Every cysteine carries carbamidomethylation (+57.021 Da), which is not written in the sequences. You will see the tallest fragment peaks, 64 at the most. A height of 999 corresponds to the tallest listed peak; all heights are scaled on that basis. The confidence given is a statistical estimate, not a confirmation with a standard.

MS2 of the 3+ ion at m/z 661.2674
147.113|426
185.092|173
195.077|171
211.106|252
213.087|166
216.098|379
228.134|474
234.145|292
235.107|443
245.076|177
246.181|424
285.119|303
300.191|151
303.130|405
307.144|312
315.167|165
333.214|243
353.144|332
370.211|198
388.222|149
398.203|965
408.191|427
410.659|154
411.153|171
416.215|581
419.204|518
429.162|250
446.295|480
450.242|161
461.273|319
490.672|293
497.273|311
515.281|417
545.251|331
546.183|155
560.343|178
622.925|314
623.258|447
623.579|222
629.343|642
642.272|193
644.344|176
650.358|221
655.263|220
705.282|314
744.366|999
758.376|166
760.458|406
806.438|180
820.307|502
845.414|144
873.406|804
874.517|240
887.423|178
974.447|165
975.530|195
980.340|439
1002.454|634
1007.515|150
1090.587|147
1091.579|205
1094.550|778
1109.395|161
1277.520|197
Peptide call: DFRPIDEECDCHTCK (firm)
Mods: only the fixed ones; Chemical formula: C79H120N24O30S3; Monoisotopic mass: 1980.7764 Da; Precursor error: +2.0 ppm; Explained intensity: 43%; Backbone bonds with an ion: 12 of 14; Protein match: Queuine tRNA-ribosyltransferase (tgt, A0ABM5LZK4); Position in protein: 300-314; Taxon: Bacillus atrophaeus; Measured neutral mass: 1980.780 Da
Fragment assignments: y1 147.11, a2 235.11, y2 307.14, y5(2+) 353.14, y3 408.19, y6(2+) 410.66, b3 419.20, y7(2+) 490.67, y4 545.25, y14(3+) 622.93, y14(3+) iso1 623.26, b5 629.34, prec-H2O(3+) 655.26, y5 705.28, b6 744.37, y6 820.31, a7 845.41, b7 873.41, y7 980.34, b8 1002.45, b10 1277.52
Another precursor seems to contribute: ETDTNVTVQVSK, 2+, precursor 660.84. Ions: y2 234.15, y3 333.21, y4 461.27, y5 560.34, y7 760.46

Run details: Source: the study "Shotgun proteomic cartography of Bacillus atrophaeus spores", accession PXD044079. The sample was sourced from Bacillus atrophaeus ATCC 9372. Sample details: strain: ATCC 9372; material: spores; extract: SDS-PAGE single band, trypsin digest. The proteins were cleaved with trypsin. What were the spectra measured on? Q Exactive HF.